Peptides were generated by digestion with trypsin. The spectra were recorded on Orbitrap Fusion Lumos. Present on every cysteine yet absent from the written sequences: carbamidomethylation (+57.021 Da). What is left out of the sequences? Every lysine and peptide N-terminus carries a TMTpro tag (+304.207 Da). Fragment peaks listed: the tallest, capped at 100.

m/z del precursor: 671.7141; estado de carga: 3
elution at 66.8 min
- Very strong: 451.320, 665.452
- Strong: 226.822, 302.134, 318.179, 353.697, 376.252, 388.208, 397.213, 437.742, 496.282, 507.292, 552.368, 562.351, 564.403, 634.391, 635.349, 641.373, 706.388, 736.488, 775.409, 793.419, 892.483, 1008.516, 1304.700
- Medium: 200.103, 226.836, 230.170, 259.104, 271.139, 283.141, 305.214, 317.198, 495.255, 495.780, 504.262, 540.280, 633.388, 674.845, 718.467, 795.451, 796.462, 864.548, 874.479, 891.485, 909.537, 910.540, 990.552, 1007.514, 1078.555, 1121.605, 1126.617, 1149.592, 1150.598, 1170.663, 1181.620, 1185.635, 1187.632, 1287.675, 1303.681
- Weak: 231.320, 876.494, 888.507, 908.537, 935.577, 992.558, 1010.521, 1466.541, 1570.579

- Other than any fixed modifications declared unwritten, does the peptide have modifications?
  Modifications to report: none.

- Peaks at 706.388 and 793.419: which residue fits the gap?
  Gap 87.031: serine (S), residue mass 87.032.

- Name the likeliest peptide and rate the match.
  {"AMQASVDAAQATLK": 0.99}

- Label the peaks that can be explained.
  int QA = 200.103 | int AAQ = 271.139 | int SVD = 302.134 | intact tag = 305.214 | b1 = 376.252 | y1 = 451.320 | b2 = 507.292 | y2 = 564.403 | b3 = 635.349 | y3 = 665.452 | b4 = 706.388 | y4 = 736.488 | b5-18 = 775.409 | b5 = 793.419 | y5 = 864.548 | b6-18 = 874.479 | b6 = 892.483 | y6 = 935.577 | b7 = 1007.514 | b7 isotope = 1008.516 | b8 = 1078.555 | b9 = 1149.592 | b9 isotope = 1150.598
Looks chimeric with: ASVSQNVILNETK, charge 3, m/z 671.06; its peaks: y2 = 552.368 | b3 = 562.351 | y4 = 795.451 | b6 = 891.485 | y5 = 908.537 | b7 = 990.552